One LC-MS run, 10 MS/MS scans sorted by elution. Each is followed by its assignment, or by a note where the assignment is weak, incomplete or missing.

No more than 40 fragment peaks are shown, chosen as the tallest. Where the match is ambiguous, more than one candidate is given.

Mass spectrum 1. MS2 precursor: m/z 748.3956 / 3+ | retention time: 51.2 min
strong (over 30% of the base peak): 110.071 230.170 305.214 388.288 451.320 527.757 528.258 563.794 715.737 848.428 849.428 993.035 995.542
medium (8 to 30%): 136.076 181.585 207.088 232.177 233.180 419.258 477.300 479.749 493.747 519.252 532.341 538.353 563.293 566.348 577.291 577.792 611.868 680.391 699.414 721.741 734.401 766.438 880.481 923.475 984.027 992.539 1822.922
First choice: [TMTpro]-SK[TMTpro]ES[Phospho]LSGGENDK[TMTpro]
Probability: 0.55
Other candidates: [TMTpro]-SK[TMTpro]ESLS[Phospho]GGENDK[TMTpro] (0.35)
The peaks do not settle the modification site.
Fragment annotation, assuming the first:
intact tag: 305.214
y1: 451.320
b3(2+): 477.300
y2: 566.348
b6-H3PO4(2+): 611.868
y3: 680.391
prec-H3PO4(3+): 715.737
y5-NH3: 849.428
y6: 923.475

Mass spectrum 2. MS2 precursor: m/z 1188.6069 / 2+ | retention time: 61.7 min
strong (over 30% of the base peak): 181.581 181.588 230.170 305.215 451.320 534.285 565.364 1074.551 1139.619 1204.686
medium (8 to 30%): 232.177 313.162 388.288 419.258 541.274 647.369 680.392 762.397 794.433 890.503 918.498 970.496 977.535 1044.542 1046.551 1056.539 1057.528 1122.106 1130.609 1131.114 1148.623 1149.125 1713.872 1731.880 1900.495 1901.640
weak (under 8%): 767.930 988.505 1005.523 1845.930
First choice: [TMTpro]-NDIDRSS[Phospho]PSLINDNK[TMTpro]
Probability: 0.99
Other candidates: none close
Share of listed intensity explained: 59%
Protein match: J domain-containing protein (PF3D7_1142100, Q8IHU4)
Position in protein: 2465-2479
Taxon: Plasmodium falciparum
Order not fixed by the main ion series: P8-I11
Fragment annotation:
intact tag: 305.215
b1: 419.258
y1: 451.320
b2: 534.285
y2: 565.364
b3: 647.369
y3: 680.392
b4: 762.397
y4: 794.433
a5: 890.503
b5: 918.498
a6: 977.535
b6-NH3: 988.505
b6: 1005.523
b7-H3PO4: 1074.551
prec-H3PO4(2+): 1139.619
y8: 1204.686
b13-H3PO4: 1713.872

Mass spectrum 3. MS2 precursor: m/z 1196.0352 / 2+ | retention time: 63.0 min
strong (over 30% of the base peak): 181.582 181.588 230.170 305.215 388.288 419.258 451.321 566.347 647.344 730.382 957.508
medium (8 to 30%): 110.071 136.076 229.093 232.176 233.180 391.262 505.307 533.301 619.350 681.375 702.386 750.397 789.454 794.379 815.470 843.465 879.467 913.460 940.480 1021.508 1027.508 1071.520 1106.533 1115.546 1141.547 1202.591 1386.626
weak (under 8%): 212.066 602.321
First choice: [TMTpro]-NNNM[Oxidation]INMNNYS[Phospho]DDK[TMTpro]
Probability: 0.99
Other candidates: none close
Share of listed intensity explained: 65%
Protein match: Nucleoporin NUP313, putative (PF3D7_1446500, Q8IL08)
Position in protein: 1774-1787
Taxon: Plasmodium falciparum
Order not fixed by the main ion series: I5-N6, M7-S11
Fragment annotation:
immonium Y: 136.076
internal NN: 229.093
intact tag: 305.215
a1: 391.262
b1: 419.258
y1: 451.321
a2: 505.307
b2: 533.301
y2: 566.347
a3: 619.350
b3: 647.344
y3: 681.375
b4-CH4SO: 730.382
y4-H3PO4: 750.397
b4: 794.379
b5-CH4SO: 843.465
y5-H3PO4: 913.460
b6-CH4SO: 957.508
b6: 1021.508
y6-H3PO4: 1027.508
y7-H3PO4: 1141.547
b8-CH4SO: 1202.591
y9-H3PO4: 1386.626

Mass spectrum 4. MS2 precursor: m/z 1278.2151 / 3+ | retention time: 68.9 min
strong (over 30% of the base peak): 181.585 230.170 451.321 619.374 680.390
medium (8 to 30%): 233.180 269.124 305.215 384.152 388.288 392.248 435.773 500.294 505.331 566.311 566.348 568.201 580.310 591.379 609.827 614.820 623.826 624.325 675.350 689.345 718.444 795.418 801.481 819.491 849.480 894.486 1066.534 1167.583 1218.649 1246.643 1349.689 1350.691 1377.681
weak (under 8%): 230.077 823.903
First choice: [TMTpro]-SLNVMPT[Phospho]C[Carbamidomethyl]SM[Oxidation]PGNDSDSNDNETGDVDNDK[TMTpro]
Probability: 0.35
Other candidates: [TMTpro]-SLNVMPTC[Carbamidomethyl]S[Phospho]M[Oxidation]PGNDSDSNDNETGDVDNDK[TMTpro] (0.20); [TMTpro]-SLNVMPTC[Carbamidomethyl]SM[Oxidation]PGNDS[Phospho]DSNDNETGDVDNDK[TMTpro] (0.15); [TMTpro]-SLNVMPTC[Carbamidomethyl]SM[Oxidation]PGNDSDS[Phospho]NDNETGDVDNDK[TMTpro] (0.15)
The peaks do not settle the modification site.
Protein match: Translocon component PTEX150 (PF3D7_1436300, Q8ILA1)
Position in protein: 28-56
Taxon: Plasmodium falciparum
Fragment annotation, assuming the first:
internal ND: 230.077
internal PGN: 269.124
intact tag: 305.215
internal PGND: 384.152
b1: 392.248
y1: 451.321
b2: 505.331
y2: 566.348
a3: 591.379
b3: 619.374
y3: 680.390
b4: 718.444
y4: 795.418
b5: 849.480
y5: 894.486
y7: 1066.534
y8: 1167.583

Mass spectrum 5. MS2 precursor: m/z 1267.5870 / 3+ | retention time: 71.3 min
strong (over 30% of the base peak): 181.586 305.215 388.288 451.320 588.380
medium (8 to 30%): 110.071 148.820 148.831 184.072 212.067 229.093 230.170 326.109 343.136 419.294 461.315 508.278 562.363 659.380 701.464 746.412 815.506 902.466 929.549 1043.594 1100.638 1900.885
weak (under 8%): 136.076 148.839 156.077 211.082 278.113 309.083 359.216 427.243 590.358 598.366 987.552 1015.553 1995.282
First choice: [TMTpro]-RES[Phospho]SS[Phospho]SLLYNNNNNNNMNNINNNIHK[TMTpro]
Probability: 0.15
Other candidates: [TMTpro]-RES[Phospho]SSS[Phospho]LLYNNNNNNNMNNINNNIHK[TMTpro] (0.15); [TMTpro]-RESS[Phospho]S[Phospho]SLLYNNNNNNNMNNINNNIHK[TMTpro] (0.10); [TMTpro]-RESS[Phospho]SS[Phospho]LLYNNNNNNNMNNINNNIHK[TMTpro] (0.10); anything else (0.50)
The peaks do not settle the modification site.
Fragment annotation, assuming the first:
immonium H: 110.071
immonium Y: 136.076
internal NN: 229.093
internal YN: 278.113
intact tag: 305.215
internal NNN: 343.136
y1: 451.320
b1: 461.315
a2: 562.363
y2: 588.380
b2: 590.358
b3-H3PO4: 659.380
y3: 701.464
b4-H3PO4: 746.412
y4: 815.506
y5: 929.549
y6: 1043.594
prec(2+): 1900.885

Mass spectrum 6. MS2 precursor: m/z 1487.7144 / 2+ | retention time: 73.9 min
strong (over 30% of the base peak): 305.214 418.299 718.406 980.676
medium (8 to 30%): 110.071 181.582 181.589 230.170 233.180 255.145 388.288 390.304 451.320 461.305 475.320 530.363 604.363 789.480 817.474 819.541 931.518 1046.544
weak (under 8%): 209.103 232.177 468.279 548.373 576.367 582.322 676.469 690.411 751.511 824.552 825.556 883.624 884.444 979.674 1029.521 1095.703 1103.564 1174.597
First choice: [TMTpro]-YNTSNLASSSTTESSVSGLNTNEAHV
Probability: 0.60
Other candidates: anything else (0.40)
Fragment annotation:
immonium H: 110.071
y2: 255.145
intact tag: 305.214
b1: 468.279
b2: 582.322
b5: 884.444

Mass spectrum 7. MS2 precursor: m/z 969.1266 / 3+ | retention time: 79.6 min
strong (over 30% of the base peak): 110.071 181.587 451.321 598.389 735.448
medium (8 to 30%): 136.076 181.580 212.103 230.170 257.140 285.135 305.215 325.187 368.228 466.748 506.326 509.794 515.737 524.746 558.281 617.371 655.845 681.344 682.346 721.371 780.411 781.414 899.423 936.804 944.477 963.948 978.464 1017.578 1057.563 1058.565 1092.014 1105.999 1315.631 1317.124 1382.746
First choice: [TMTpro]-SRS[Phospho]SNNIYTNEEDEFHFK[TMTpro]
Probability: 0.50
Other candidates: [TMTpro]-S[Phospho]RSSNNIYTNEEDEFHFK[TMTpro] (0.20); [TMTpro]-SRSS[Phospho]NNIYTNEEDEFHFK[TMTpro] (0.20)
The peaks do not settle the modification site.
Protein match: Novel putative transporter 1, putative (PF3D7_0104800, Q8I291)
Position in protein: 259-276
Taxon: Plasmodium falciparum
Fragment annotation, assuming the first:
immonium H: 110.071
immonium Y: 136.076
internal FH-CO: 257.140
internal FH: 285.135
intact tag: 305.215
y3(2+): 368.228
y1: 451.321
b6-H3PO4(2+): 466.748
b6(2+): 515.737
y2: 598.389
b3-H3PO4: 617.371
y3: 735.448

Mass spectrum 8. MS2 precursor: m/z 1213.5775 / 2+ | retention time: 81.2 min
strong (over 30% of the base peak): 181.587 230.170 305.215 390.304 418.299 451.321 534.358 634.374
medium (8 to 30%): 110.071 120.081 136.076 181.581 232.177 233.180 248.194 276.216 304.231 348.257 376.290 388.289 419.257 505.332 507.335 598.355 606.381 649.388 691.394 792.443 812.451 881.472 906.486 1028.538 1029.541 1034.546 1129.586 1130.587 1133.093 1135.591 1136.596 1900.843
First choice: [TMTpro]-ISEGTNQTTFS[Phospho]YDM[Oxidation]K[TMTpro]
Probability: 0.45
Other candidates: [TMTpro]-ISEGTNQTT[Phospho]FSYDM[Oxidation]K[TMTpro] (0.30); [TMTpro]-ISEGTNQTTFSY[Phospho]DM[Oxidation]K[TMTpro] (0.25)
The peaks do not settle the modification site.
Protein match: Uncharacterized protein (PF3D7_1138700, Q8IHX8)
Position in protein: 94-108
Taxon: Plasmodium falciparum
Fragment annotation, assuming the first:
immonium F: 120.081
immonium Y: 136.076
intact tag: 305.215
a1: 390.304
b1: 418.299
y1: 451.321
b2: 505.332
y2-CH4SO: 534.358
y2: 598.355
a3: 606.381
b3: 634.374
y3-CH4SO: 649.388
b4: 691.394
b5: 792.443
y4-CH4SO: 812.451
b6: 906.486
b7: 1034.546
b8: 1135.591
b8 13C: 1136.596

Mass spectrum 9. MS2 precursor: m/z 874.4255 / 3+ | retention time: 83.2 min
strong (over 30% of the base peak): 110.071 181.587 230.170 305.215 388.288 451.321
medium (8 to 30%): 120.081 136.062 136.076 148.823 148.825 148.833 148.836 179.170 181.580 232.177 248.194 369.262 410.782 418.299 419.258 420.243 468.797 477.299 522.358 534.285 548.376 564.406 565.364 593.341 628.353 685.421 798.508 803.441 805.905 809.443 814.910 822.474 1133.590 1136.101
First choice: [TMTpro]-K[TMTpro]TDYS[Phospho]S[Phospho]EDEIYAK[TMTpro]
Probability: 0.80
Other candidates: [TMTpro]-K[TMTpro]TDY[Phospho]SS[Phospho]EDEIYAK[TMTpro] (0.05); [TMTpro]-K[TMTpro]TDY[Phospho]S[Phospho]SEDEIYAK[TMTpro] (0.05); [TMTpro]-K[TMTpro]T[Phospho]DYSS[Phospho]EDEIYAK[TMTpro] (0.05)
The peaks do not settle the modification site.
Protein match: Uncharacterized protein (PF3D7_0704300, A0A143ZVW7)
Position in protein: 208-220
Taxon: Plasmodium falciparum
Fragment annotation, assuming the first:
immonium Y: 136.076
intact tag: 305.215
b1(2+): 369.262
b2-H2O(2+): 410.782
y1: 451.321
b3(2+): 477.299
y2: 522.358
b5-H3PO4(2+): 593.341
y3: 685.421
y4: 798.508

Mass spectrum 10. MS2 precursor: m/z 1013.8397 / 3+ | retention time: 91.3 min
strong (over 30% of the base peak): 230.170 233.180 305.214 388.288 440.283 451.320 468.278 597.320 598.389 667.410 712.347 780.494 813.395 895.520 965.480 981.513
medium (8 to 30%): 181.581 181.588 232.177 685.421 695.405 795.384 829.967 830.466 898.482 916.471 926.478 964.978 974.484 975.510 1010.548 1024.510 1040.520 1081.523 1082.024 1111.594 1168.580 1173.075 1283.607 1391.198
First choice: [TMTpro]-YEDTINQDK[TMTpro]DTDDIS[Phospho]FK[TMTpro]
Probability: 0.99
Other candidates: none close
Share of listed intensity explained: 64%
Protein match: Protein CINCH (PF3D7_0407800, Q9U0K8)
Position in protein: 1659-1675
Taxon: Plasmodium falciparum
Order not fixed by the main ion series: K9-D13, I14-S15
Fragment annotation:
intact tag: 305.214
a1: 440.283
y1: 451.320
b1: 468.278
b2: 597.320
y2: 598.389
y3-H3PO4: 667.410
b3: 712.347
y4-H3PO4: 780.494
b4-H2O: 795.384
b4: 813.395
y9-H3PO4(2+): 829.967
y9-H3PO4(2+) 13C: 830.466
y5-H3PO4: 895.520
a5: 898.482
b5: 926.478
y6-H3PO4: 1010.548
b6: 1040.520
b13(2+): 1081.523
b13(2+) 13C: 1082.024
y7-H3PO4: 1111.594
b7: 1168.580
b8: 1283.607

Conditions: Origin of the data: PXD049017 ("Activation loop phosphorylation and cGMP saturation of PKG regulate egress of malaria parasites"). Source organism: Plasmodium falciparum 3D7. Saponin-lysed schizonts, urea extraction, LysC/trypsin digestion, TMTpro 18-plex labelling, SMOAC (TiO2 and Fe-NTA) phosphopeptide enrichment, high-pH reversed-phase fractionation; nanoLC on 50 cm EASY-Spray column, Orbitrap DDA with HCD MS2 and SPS MS3. Conditions of this sample: strain: 3D7; material: schizonts; treatment: compound 2 for 2 h then washout for 15 min; extract: phosphopeptides (SMOAC TiO2 and Fe-NTA), high pH reversed-phase fraction; tmt mix: PKG-GFP control, pkg T695A and pkg T695E lines (rapamycin treated), 3 biological x 2 technical replicates; fraction: 4. The proteins underwent trypsin digestion. MS instrument: Orbitrap Eclipse | fragmentation: HCD.